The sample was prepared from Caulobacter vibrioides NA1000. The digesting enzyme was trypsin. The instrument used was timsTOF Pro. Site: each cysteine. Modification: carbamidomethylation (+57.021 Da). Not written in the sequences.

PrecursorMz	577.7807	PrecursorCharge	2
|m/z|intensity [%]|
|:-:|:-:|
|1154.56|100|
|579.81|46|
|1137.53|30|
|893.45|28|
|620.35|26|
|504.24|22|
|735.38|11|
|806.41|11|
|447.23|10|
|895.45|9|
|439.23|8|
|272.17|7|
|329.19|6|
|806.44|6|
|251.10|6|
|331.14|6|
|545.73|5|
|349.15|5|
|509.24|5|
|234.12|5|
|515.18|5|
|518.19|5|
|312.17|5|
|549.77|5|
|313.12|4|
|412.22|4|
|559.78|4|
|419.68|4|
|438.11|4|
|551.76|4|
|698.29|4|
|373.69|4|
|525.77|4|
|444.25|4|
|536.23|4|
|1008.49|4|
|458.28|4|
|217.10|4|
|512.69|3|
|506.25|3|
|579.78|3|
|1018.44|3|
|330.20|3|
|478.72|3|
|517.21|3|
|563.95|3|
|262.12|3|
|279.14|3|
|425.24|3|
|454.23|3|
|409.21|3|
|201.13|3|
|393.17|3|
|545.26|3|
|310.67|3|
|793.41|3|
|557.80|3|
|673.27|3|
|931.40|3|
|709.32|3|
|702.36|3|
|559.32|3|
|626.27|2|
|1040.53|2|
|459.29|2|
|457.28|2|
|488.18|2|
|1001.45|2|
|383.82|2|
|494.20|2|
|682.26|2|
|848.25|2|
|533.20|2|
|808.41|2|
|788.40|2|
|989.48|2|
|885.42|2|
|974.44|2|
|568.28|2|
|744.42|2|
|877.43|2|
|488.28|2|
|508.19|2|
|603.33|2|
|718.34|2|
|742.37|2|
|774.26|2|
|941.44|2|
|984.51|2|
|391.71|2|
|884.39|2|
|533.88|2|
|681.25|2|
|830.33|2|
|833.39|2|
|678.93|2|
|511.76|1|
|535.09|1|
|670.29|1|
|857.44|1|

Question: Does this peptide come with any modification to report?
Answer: Modifications to report: none.

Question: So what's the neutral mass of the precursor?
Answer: Result 1153.547 Da; calc: (m/z − 1.00728) × 2.

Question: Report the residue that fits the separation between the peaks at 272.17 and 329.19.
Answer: Observed difference: 57.02. Matching residue: glycine (G). Residue mass: 57.02.

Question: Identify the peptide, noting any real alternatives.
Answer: {"FNSADYKGPR": "very strong"}

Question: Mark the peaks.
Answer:
234.12	a(2)
262.12	b(2)
272.17	y(2)
310.67	y(5)^2+
312.17	y(3)-NH3
329.19	y(3)
331.14	b(3)-H2O
349.15	b(3)
447.23	y(8)^2+
457.28	y(4)
504.24	y(9)^2+
517.21	b(5)-H2O
518.19	b(5)-NH3
603.33	y(5)-NH3
620.35	y(5)
681.25	b(6)-NH3
698.29	b(6)
718.34	y(6)-NH3
735.38	y(6)
788.40	y(7)-H2O
806.41	y(7)
893.45	y(8)
989.48	y(9)-H2O

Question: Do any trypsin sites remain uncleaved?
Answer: Uncut after K7; total 1.

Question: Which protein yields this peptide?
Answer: Two-component receiver protein CleD (cleD, A0A0H3CCM2), residues 158 to 167.

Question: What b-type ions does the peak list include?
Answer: b2, b3 and b6.